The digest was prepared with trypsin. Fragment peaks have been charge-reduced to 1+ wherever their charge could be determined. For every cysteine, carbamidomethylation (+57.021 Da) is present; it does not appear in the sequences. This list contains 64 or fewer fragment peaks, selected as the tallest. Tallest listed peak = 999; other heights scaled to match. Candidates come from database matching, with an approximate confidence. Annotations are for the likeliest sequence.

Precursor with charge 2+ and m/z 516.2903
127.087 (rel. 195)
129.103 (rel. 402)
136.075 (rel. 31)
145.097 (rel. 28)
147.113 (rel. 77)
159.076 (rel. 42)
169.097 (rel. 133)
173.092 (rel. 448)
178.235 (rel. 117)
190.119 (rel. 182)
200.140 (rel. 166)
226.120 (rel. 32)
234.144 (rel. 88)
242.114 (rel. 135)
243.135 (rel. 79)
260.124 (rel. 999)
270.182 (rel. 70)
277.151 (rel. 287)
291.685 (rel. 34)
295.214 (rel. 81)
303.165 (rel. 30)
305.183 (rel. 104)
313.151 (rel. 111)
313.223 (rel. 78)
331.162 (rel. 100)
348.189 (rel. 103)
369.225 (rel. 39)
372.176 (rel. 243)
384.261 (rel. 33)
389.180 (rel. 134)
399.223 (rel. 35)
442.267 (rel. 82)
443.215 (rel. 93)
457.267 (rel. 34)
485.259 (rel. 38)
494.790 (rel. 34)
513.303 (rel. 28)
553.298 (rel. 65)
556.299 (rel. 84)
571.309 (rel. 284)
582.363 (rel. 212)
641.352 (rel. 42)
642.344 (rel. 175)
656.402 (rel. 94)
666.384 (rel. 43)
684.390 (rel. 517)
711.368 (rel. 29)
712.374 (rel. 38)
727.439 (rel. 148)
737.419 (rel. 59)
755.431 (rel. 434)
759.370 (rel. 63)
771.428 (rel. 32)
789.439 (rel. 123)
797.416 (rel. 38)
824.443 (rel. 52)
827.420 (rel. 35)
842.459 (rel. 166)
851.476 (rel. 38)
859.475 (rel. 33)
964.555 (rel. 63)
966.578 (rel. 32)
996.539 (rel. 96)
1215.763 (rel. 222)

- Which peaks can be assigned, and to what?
  y1 +K	147.113
y3 +SN	348.189
y7	789.439
b2 +IE	243.135
b3 +E	372.176
b4 +L	485.259
b5 +A	556.299
b6 +K	684.390
b7 +S	771.428
y1-H2O	129.103
y3-NH3	331.162
b6-H2O	666.384
a4	457.267
a6	656.402

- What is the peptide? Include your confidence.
  IEELAKSNK (prob. 99%)

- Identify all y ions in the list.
  y1, y3 and y7.